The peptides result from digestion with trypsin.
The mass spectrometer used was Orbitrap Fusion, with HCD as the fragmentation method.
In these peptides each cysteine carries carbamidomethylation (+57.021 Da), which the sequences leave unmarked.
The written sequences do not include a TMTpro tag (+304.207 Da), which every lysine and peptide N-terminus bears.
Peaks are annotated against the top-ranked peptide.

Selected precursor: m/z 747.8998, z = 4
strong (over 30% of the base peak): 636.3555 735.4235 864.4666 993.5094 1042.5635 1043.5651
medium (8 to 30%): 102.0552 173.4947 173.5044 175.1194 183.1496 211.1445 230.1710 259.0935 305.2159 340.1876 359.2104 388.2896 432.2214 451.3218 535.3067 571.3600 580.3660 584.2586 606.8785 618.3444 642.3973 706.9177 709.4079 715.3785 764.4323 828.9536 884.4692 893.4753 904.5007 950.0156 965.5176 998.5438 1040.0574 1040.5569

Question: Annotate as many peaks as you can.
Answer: b6 = 993.5094, b5 = 864.4666, b4 = 735.4235, b3 = 636.3555, y12++ = 998.5438, y5++ = 606.8785, y4++ = 571.3600, y1 = 451.3218, y10++ = 893.4753, y8++ = 764.4323, y3 = 709.4079, y6++ = 642.3973, y9++ = 828.9536, int(PL-CO) = 183.1496, y7++ = 706.9177, Imm-E = 102.0552, int(EPL) = 340.1876, b3-H2O = 618.3444, int(PL) = 211.1445, b2 = 535.3067, y2 = 580.3660, intact tag = 305.2159, int(EE) = 259.0935, y11++ = 950.0156, y10-H2O++ = 884.4692, a6 = 965.5176, int(PLEED) = 584.2586

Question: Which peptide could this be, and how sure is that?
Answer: TETVEEPLEEDEAAKEEK [high, 99%]

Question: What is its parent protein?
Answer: Endoplasmin (Hsp90b1, P08113), residues 286 to 303.

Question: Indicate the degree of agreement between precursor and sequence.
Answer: The calculated m/z equals 747.8984; accordingly, the error equals +1.9 ppm.

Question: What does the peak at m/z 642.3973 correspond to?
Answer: For m/z 642.3973, the assignment is y6++: the last 6 residues (AAKEEK), charge 2+.